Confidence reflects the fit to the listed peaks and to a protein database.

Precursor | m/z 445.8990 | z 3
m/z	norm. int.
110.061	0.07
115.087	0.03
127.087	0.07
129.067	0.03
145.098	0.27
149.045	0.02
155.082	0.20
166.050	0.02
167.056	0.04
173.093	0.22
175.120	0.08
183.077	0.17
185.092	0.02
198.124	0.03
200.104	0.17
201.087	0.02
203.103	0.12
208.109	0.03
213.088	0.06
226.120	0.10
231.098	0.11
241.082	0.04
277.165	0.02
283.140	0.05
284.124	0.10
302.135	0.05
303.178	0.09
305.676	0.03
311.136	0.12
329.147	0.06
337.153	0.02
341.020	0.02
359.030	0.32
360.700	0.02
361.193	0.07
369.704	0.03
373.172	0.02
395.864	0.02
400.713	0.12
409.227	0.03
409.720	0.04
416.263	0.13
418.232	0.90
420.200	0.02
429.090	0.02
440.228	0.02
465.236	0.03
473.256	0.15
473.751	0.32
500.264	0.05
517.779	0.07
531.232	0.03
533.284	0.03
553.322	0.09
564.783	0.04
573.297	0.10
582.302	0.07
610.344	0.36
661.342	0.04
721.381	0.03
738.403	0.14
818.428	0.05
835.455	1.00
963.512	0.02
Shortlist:
#1 ATEAQPQGHLQR: 99%
Formula: C55H90N20O19
Error: +4.5 ppm
Explained intensity: 82%
From protein: Class A basic helix-loop-helix protein 15 (BHLHA15, Q7RTS1)
Location: 166-177
Neutral mass: 1334.675 Da
Marked peaks:
175.12,y1
303.18,y2
416.26,y3
553.32,y4
277.17,y4++
610.34,y5
305.68,y5++
738.40,y6
369.70,y6++
835.46,y7
418.23,y7++
963.51,y8
517.78,y9++
582.30,y10++
173.09,b2
302.14,b3
373.17,b4
721.38,y6-NH3
361.19,y6-NH3++
818.43,y7-NH3
409.72,y7-NH3++
473.75,y8-NH3++
573.30,y10-H2O++
155.08,b2-H2O
284.12,b3-H2O
145.10,a2
183.08,int(EA-H2O)
198.12,int(QP-CO)
200.10,int(AQ)
201.09,int(EA)
203.10,int(TE-CO)
213.09,int(TE-H2O)
226.12,int(QP)
231.10,int(TE)
283.14,int(PQG)
311.14,int(EAQ-H2O)
329.15,int(EAQ)
420.20,int(PQGH)
533.28,int(PQGHL)
661.34,int(PQGHLQ)

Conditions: Source organism: Homo sapiens. Fragmentation | HCD.